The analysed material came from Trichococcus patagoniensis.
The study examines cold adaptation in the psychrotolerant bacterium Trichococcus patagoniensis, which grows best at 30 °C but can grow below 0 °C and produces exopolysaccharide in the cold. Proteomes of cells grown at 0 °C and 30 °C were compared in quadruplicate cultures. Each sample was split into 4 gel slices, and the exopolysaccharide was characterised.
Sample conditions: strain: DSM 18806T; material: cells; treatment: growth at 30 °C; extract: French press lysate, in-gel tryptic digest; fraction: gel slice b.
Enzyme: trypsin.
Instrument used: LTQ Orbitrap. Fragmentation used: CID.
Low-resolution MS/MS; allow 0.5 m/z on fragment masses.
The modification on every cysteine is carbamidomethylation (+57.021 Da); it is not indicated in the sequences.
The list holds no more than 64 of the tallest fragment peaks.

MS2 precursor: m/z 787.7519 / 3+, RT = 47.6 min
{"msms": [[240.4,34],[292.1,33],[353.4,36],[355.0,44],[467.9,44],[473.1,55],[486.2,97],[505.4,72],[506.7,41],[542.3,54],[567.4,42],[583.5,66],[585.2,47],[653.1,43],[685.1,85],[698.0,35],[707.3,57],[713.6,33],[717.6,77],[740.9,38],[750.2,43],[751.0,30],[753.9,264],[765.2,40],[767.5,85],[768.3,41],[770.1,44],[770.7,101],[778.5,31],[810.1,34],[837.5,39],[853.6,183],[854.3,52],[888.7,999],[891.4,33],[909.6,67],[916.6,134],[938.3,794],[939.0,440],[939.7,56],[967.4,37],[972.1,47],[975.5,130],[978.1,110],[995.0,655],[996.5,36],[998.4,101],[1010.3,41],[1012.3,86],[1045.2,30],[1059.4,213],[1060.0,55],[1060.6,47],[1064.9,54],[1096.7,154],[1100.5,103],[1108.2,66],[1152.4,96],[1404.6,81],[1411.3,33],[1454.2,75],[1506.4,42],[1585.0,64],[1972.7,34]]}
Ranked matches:
- DKEIVAQAPSILEFLSDDSRK 0.99
Formula: C103H169N27O36; Matched intensity: 57%; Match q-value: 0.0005; Protein: Histidine--tRNA ligase (hisS, A0A2T5IKC9); Order not shown by the fragments: D1-K2, Q7-A8, P9-I11, F14-L15, S16-D17, D18-R20
Interpreted peaks: 505.4 [y4] | 707.3 [y6] | 967.4 [y8] | 1096.7 [y9] | 753.9 [y13++] | 853.6 [y15++] | 888.7 [y16++] | 938.3 [y17++] | 995.0 [y18++] | 1059.4 [y19++] | 486.2 [b4] | 585.2 [b5] | 1152.4 [b11] | 698.0 [b13++] | 1108.2 [b20++] | 355.0 [b3-H2O] | 567.4 [b5-H2O] | 767.5 [b7-NH3] | 837.5 [b8-H2O]